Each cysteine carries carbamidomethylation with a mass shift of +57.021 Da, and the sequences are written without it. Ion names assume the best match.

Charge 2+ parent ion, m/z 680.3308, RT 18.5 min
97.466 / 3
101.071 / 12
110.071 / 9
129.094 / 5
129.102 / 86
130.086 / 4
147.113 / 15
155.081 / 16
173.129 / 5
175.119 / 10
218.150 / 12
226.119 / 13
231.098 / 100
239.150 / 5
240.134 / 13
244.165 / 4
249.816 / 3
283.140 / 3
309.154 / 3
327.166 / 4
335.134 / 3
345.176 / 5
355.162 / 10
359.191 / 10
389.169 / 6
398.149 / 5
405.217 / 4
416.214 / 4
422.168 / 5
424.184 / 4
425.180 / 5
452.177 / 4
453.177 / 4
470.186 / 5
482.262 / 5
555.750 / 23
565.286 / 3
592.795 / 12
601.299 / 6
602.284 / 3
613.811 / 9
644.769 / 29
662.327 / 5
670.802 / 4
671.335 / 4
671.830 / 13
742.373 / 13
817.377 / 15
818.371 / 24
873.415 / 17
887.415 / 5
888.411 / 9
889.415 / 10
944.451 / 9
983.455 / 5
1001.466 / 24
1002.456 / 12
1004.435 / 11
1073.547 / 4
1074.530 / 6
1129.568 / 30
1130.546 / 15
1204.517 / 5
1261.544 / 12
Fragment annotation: Q immonium at 101.07; internal-AGP at 226.12; y2 at 231.10; b3-H2O at 327.17; b3 at 345.18; y3 at 359.19; b4 at 416.21; b11++ at 565.29; b12++ at 613.81; b7 at 671.34; b8 at 742.37; b9 at 873.42; y9 at 944.45; b10-H2O at 983.46; b10 at 1001.47; b11 at 1129.57
Leading candidate: KTDAGPTAMQKPD
ID confidence: confident, 99%
Modifications: none | Precursor error: -2.2 ppm | Cleavages seen: 8 of 12 | Observed mass: 1358.647 Da

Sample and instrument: Sample species: Methylocystis hydrogenophila. Sample conditions: strain: SC2; material: cells. The proteins had been digested by trypsin. The measurements were made on Q Exactive.